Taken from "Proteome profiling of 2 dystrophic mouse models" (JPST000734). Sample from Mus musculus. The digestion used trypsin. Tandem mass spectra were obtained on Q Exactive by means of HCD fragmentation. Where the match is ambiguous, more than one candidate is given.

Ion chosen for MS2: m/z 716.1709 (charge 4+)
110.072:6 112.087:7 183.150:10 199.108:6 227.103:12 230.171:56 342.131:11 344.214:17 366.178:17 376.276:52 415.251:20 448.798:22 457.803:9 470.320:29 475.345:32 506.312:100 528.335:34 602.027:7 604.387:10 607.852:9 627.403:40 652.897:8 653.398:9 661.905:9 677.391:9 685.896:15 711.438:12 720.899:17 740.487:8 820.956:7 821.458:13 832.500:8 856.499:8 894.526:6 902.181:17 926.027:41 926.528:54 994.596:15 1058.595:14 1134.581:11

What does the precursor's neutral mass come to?
(m/z − 1.00728) × 4 = 2860.654 Da.

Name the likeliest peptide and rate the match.
[+229.1629]-NALVIRDPITVPERPEDLEVK[+229.1629] (confidence 99%)

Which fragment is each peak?
112.087 is imm R-NH3; 199.108 is int PE-CO; 227.103 is int PE; 230.171 is cleaved tag; 342.131 is int PED; 344.214 is b(1); 376.276 is y(1); 415.251 is b(2); 448.798 is b(6) 2+; 475.345 is y(2); 506.312 is b(7) 2+; 528.335 is b(3); 602.027 is b(14) 3+; 604.387 is y(3); 607.852 is y(8) 2+; 627.403 is b(4); 652.897 is b(10)-H2O 2+; 653.398 is b(10)-H2O 2+ iso1; 661.905 is b(10) 2+; 677.391 is b(16) 3+; 711.438 is b(11) 2+; 720.899 is y(10) 2+; 740.487 is b(5); 820.956 is y(12) 2+; 821.458 is y(12) 2+ iso1; 832.500 is y(5); 926.027 is y(14) 2+; 926.528 is y(14) 2+ iso1; 994.596 is b(7)-NH3; 1058.595 is y(7)

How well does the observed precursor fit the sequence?
With a calculated m/z of 716.1680, the error comes to +4.1 ppm.

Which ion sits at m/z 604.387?
Peak m/z 604.387 -> y(3): the last 3 residues (EVK), charge 1+.

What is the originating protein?
Titin (Ttn, A2ASS6), residues 18495 to 18515.